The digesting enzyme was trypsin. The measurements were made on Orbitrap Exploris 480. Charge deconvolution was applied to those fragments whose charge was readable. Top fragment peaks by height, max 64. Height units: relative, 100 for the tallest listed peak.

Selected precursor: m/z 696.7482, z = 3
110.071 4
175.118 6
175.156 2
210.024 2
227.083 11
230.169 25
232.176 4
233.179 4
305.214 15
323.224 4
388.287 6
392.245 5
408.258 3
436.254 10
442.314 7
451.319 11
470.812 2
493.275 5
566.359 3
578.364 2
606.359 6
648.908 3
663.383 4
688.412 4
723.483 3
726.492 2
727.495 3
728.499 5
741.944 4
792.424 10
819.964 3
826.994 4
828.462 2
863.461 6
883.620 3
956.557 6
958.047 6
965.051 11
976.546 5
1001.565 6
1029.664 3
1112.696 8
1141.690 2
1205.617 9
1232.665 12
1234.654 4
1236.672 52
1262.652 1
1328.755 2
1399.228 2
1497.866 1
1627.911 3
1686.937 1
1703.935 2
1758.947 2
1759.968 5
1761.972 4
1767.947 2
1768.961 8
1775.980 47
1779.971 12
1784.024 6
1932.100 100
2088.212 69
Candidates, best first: {"[TMTpro]-MGLGEAINDK[TMTpro]K[TMTpro]": 0.99}
Calculated monoisotopic mass: 2087.2230 Da
Precursor mass error: -0.1 ppm
Bond coverage: 9 of 10
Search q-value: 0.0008
Neutral mass: 2087.223 Da
Residues the ladder does not order: N8-D9
Peak labels:
305.214: intact tag
451.319: y_1
792.424: b_5
436.254: b_1
1205.617: b_9
1112.696: y_4
442.314: y_2^2
863.461: b_6
606.359: b_3
493.275: b_2
976.546: b_7
826.994: y_10^2
663.383: b_4
741.944: y_8^2
408.258: a_1
883.620: y_2
648.908: y_6^2
578.364: a_3